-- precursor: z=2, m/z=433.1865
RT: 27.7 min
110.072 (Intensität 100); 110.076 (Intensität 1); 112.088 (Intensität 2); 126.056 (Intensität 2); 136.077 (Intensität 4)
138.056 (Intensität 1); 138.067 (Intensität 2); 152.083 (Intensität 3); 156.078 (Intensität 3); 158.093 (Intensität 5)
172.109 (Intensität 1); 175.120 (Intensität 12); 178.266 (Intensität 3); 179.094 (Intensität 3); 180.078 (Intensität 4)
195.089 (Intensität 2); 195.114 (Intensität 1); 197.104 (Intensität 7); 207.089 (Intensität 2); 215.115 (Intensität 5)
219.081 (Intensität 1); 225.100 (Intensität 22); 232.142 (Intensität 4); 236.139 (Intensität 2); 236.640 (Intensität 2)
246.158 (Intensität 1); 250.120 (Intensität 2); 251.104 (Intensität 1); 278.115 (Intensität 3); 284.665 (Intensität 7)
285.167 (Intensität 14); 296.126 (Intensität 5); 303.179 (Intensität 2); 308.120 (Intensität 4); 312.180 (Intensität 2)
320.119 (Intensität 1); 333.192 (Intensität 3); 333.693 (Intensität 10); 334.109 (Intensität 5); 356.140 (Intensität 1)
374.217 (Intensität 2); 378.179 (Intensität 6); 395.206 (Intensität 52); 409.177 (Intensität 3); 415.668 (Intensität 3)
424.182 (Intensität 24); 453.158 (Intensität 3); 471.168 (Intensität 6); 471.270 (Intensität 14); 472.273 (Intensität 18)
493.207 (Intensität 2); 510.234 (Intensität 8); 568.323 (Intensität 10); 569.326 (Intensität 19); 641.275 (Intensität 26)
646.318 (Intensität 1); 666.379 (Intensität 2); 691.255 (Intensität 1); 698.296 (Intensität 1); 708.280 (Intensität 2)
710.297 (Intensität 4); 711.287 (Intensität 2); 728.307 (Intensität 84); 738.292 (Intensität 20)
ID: HSMDYGR [confident]
Modifications: none | Molecular formula: C35H52N12O12S | Calculated monoisotopic mass: 864.3548 Da | Precursor mass error: +4.2 ppm | Share of listed intensity explained: 68% | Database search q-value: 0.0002 | From protein: Oxidoreductase protein (RHE_PF00195, Q2JZA0) | Position in protein: 247-253 | Taxon: Rhizobium etli | Order taken from the database: none
Fragment matches:
110.072 immonium H
112.088 immonium R-NH3
136.077 immonium Y
158.093 y1-NH3
175.120 y1
197.104 a2
207.089 b2-H2O
215.115 y2-NH3
219.081 int. SM
225.100 b2
232.142 y2
334.109 int. SMD
356.140 b3
378.179 y3-NH3
395.206 y3
424.182 precursor-H2O(2+)
453.158 b4-H2O
471.168 b4
493.207 y4-NH3
510.234 y4
641.275 y5
691.255 b6
710.297 y6-H2O
711.287 y6-NH3
728.307 y6

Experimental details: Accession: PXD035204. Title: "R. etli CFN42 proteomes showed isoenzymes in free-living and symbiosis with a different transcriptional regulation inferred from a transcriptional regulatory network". Sampled organism(s): Rhizobium etli CFN 42. Conditions of this sample: strain: CFN42; material: bacteroids from root nodules; setting: symbiosis with Phaseolus vulgaris; time: 18 days post-inoculation. Proteins were proteolysed with trypsin. Recorded with HCD fragmentation (instrument: LTQ).